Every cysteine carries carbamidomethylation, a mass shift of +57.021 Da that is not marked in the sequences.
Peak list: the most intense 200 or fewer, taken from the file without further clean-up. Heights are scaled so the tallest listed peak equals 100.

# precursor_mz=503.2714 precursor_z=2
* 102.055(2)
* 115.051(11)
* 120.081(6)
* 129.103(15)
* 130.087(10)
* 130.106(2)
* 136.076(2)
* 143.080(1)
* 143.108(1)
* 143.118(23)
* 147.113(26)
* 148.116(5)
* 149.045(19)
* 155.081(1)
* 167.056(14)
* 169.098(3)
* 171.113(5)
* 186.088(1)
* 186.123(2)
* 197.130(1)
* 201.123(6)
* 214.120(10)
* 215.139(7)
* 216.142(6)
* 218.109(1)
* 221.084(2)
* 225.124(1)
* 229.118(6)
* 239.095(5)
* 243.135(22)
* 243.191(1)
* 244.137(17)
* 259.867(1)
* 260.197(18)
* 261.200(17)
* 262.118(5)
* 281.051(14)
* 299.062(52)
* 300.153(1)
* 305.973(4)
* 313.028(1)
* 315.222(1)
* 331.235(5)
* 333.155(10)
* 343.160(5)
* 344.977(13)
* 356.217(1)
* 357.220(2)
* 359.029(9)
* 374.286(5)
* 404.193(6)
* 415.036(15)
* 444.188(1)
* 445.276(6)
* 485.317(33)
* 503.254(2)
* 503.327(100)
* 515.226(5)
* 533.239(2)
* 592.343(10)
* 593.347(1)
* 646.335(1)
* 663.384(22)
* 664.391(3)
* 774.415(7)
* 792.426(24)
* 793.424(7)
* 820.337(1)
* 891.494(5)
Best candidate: (carb)-AVEAFNALK (85%)
Mods: carbamylation on the N-terminus
Chemical formula: C45H72N12O14
Monoisotopic mass: 1004.5291 Da
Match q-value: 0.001
Neutral mass: 1004.528 Da
Identified fragments: 102.055 is E immonium | 115.051 is b(1) | 120.081 is F immonium | 129.103 is y(1)-H2O | 130.087 is y(1)-NH3 | 130.106 is y(1)-H2O isotope | 147.113 is y(1) | 148.116 is y(1) isotope | 186.123 is a(2) | 214.120 is b(2) | 260.197 is y(2) | 300.153 is internal VEA | 331.235 is y(3) | 333.155 is internal AFN | 343.160 is b(3) | 404.193 is internal AFNA | 445.276 is y(4) | 592.343 is y(5) | 593.347 is y(5) isotope | 663.384 is y(6) | 664.391 is y(6) isotope | 774.415 is y(7)-H2O | 792.426 is y(7) | 793.424 is y(7) isotope | 891.494 is y(8)

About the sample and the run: Taxonomy: Clostridioides difficile 630. Recorded for this sample: strain: 630; material: spores; extract: total spore proteins, urea 8 M. The peptides come from proteins digested with trypsin. Spectra were acquired by HCD fragmentation; the instrument was Q Exactive HF.